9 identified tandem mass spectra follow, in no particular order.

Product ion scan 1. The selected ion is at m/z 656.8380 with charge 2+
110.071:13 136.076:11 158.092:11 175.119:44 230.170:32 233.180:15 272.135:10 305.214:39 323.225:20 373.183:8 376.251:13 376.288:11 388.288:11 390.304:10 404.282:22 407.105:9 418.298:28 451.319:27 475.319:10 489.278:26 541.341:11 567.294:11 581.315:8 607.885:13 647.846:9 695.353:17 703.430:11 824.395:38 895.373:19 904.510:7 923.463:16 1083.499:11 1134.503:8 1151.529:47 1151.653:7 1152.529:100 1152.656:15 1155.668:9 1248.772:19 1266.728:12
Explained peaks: y1 at 175.119, y4 at 489.278, y7 at 895.373, b1 at 418.298, b2 at 567.294, b3 at 695.353, b4 at 824.395, b5 at 923.463, y1-NH3 at 158.092, y2-NH3 at 272.135, y3-NH3 at 373.183, a1 at 390.304, internal C[+45.9877]QE at 407.105, intact tag at 305.214
Candidates:
1. [+304.2071]-LC[+45.9877]QEVTNR (fairly confident, 90%)

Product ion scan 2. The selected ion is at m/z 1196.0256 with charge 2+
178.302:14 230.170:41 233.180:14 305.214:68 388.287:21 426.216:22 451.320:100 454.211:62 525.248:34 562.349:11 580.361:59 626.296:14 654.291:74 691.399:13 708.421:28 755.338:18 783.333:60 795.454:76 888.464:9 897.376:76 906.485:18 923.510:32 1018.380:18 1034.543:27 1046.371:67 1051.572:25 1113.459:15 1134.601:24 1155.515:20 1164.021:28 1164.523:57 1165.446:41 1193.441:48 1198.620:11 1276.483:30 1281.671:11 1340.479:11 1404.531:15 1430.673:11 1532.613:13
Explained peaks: y1 at 451.320, y2 at 580.361, y3 at 708.421, y4 at 795.454, y5 at 923.510, y6 at 1051.572, b1 at 454.211, b2 at 525.248, b3 at 654.291, b4 at 783.333, b5 at 897.376, b6 at 1046.371, b7 at 1193.441, b8 at 1340.479, y2-H2O at 562.349, y3-NH3 at 691.399, y5-NH3 at 906.485, y6-NH3 at 1034.543, y7-CH4SO at 1134.601, y8-CH4SO at 1281.671, y9-CH4SO at 1430.673, b8-CH4SO at 1276.483, b9-CH4SO at 1404.531, a1 at 426.216, a3 at 626.296, a4 at 755.338, a6 at 1018.380, a7 at 1165.446, parent-CH4SO++ at 1164.021, intact tag at 305.214, parent-CH4SO++ iso1 at 1164.523
Candidates:
1. [+304.2071]-C[+45.9877]AEENC[+45.9877]FM[+15.9949]QQSQEK[+304.2071] (fairly confident, 90%)

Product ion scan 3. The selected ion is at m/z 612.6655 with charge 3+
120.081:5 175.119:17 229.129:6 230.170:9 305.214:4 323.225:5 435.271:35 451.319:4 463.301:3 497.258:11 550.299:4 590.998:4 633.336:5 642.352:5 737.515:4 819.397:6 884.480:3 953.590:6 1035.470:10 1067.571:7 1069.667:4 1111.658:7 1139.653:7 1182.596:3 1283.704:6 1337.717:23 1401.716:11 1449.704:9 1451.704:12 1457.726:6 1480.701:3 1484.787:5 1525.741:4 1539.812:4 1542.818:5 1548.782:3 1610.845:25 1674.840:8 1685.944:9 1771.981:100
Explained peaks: y1 at 175.119, y3 at 435.271, y4 at 550.299, b1 at 737.515, b3 at 953.590, b5 at 1139.653, b7 at 1401.716, b8 at 1548.782, y5-CH4SO at 633.336, y7-CH4SO at 819.397, y9-CH4SO at 1035.470, b7-CH4SO at 1337.717, b8-CH4SO at 1484.787, a5 at 1111.658, Imm-F at 120.081, intact tag at 305.214
Candidates:
1. (+304.21)-K(+304.21)SEGEM(+15.99)DFLR (confident, 99%)

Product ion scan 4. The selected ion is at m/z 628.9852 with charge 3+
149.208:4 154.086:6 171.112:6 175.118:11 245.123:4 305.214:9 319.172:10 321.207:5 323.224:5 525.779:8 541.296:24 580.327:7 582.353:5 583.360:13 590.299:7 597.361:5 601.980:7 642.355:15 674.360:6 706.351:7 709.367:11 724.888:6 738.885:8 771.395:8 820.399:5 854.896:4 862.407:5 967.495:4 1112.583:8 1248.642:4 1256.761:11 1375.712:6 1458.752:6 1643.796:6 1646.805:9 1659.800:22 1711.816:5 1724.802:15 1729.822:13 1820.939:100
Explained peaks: y1 at 175.118, y6 at 706.351, b3 at 580.327, b4 at 709.367, b7++ at 525.779, b8++ at 590.299, b10 at 1375.712, b11++ at 738.885, y2-NH3 at 245.123, y6-CH4SO at 642.355, y7-CH4SO at 771.395, y10-CH4SO at 1112.583, b5-NH3 at 820.399, b11-H2O at 1458.752, intact tag at 305.214
Candidates:
1. (+304.21)-STSEQGREPVTM(+15.99)SR (confident, 99%)

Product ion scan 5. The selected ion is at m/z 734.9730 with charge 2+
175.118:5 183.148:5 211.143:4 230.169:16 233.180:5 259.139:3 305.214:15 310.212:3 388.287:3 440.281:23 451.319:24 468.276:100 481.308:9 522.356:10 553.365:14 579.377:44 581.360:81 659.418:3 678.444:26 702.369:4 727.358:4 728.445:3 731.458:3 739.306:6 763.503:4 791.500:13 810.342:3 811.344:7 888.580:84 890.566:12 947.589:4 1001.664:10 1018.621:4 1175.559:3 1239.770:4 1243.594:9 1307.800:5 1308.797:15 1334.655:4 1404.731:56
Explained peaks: y1 at 451.319, y2 at 522.356, y3 at 579.377, y4 at 678.444, y6 at 888.580, y7 at 1001.664, b1 at 468.276, b2 at 581.360, b4 at 791.500, b5 at 890.566, b6 at 947.589, b7 at 1018.621, a1 at 440.281, a2 at 553.365, a4 at 763.503, internal IP-CO at 183.148, internal IP at 211.143, internal PIV at 310.212, intact tag at 305.214
Candidates:
1. (+304.21)-YIPIVGAK(+304.21) (confident, 99%)

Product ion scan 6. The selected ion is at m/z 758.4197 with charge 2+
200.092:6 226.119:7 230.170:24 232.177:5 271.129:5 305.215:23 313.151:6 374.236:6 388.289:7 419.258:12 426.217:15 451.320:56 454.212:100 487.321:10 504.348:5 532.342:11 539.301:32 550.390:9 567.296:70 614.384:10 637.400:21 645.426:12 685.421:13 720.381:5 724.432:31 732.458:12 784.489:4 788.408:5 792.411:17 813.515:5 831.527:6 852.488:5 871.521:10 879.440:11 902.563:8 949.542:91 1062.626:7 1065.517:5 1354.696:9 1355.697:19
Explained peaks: y1 at 451.320, y2 at 637.400, y3 at 724.432, y4 at 852.488, y5 at 949.542, y6 at 1062.626, b1 at 454.212, b2 at 567.296, b4 at 792.411, b5 at 879.440, b6 at 1065.517, a1 at 426.217, a2 at 539.301, internal PQ at 226.119, internal PQS at 313.151, intact tag at 305.215
Candidates:
1. [+304.2071]-C[+45.9877]IPQSWK[+304.2071] (fairly confident, 90%)

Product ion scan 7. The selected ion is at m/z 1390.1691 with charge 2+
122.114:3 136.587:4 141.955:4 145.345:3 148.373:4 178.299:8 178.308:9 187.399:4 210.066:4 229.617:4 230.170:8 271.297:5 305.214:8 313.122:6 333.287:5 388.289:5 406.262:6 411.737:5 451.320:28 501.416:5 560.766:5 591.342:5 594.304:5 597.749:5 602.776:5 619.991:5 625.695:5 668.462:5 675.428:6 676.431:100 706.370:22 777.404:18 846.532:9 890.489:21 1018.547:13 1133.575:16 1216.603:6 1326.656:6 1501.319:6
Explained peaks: y1 at 451.320, y3 at 676.431, y5 at 846.532, b1 at 406.262, b3 at 591.342, b4 at 706.370, b5 at 777.404, b6 at 890.489, b7 at 1018.547, b8 at 1133.575, intact tag at 305.214
Candidates:
1. [+304.2071]-TANDAIQDM[+15.9949]LC[+45.9877]DM[+15.9949]EGLPQK[+304.2071] (fairly confident, 90%)

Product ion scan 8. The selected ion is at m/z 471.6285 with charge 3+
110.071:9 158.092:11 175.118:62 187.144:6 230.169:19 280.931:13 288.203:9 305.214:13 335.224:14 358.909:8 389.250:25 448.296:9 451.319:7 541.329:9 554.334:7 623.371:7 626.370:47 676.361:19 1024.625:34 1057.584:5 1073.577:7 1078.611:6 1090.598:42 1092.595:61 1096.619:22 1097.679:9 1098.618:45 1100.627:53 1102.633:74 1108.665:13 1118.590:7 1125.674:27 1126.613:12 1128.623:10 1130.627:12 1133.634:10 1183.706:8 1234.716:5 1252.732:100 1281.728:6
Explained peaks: y1 at 175.118, y2 at 288.203, y3 at 389.250, y6 at 676.361, b3++ at 448.296, b4 at 1024.625, b5 at 1125.674, y1-NH3 at 158.092, b5-H2O++ at 554.334, a5 at 1097.679, intact tag at 305.214
Candidates:
1. (+304.21)-K(+304.21)GTETLR (confident, 99%)

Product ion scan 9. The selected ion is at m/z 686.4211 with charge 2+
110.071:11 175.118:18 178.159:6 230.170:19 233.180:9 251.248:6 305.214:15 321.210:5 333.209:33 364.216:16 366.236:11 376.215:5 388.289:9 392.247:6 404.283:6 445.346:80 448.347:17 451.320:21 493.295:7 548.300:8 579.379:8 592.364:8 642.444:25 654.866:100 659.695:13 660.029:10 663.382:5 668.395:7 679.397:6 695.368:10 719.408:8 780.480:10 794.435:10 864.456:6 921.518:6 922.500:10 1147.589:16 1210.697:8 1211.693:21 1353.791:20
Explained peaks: y1 at 451.320, y4 at 780.480, b1 at 392.247, b2 at 493.295, b3 at 592.364, b4 at 679.397, b6 at 921.518, intact tag at 305.214
Candidates:
1. (+304.21)-STVSIEK(+304.21) (fairly confident, 90%)

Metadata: Sample source (organism): Mus musculus. The sample was digested using trypsin. Measured on Orbitrap Fusion Lumos.